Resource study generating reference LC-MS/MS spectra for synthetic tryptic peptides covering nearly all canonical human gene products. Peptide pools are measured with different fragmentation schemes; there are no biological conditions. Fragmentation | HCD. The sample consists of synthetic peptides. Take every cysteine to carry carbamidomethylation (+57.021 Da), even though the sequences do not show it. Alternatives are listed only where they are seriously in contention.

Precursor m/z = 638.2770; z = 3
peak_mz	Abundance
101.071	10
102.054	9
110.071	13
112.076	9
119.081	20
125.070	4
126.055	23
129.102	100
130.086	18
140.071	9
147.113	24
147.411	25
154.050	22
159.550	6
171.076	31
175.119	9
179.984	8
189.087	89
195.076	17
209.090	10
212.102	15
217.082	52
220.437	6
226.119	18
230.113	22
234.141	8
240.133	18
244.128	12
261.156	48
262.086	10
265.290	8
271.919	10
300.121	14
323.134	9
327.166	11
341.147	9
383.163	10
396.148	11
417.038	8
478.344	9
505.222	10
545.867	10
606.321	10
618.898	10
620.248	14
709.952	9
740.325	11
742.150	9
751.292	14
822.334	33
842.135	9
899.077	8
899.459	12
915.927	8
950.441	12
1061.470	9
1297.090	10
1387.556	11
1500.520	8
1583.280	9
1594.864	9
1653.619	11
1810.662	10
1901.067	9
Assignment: SETQNSTSQKAMDEDNK
Chance of being right: 99%
Precursor error: -1.3 ppm
Neutral mass: 1911.809 Da
Residues whose order the peaks leave open: S1-E2, T3-Q9, E14-D15
Marked peaks:
101.071,imm Q
102.054,imm E
129.102,y(1)-H2O
130.086,y(1)-NH3
147.113,y(1)
189.087,a(2)
217.082,b(2)
244.128,y(2)-NH3
261.156,y(2)
300.121,b(3)-H2O
505.222,y(4)
620.248,y(5)
751.292,y(6)
822.334,y(7)
950.441,y(8)
1061.470,y(9)-NH3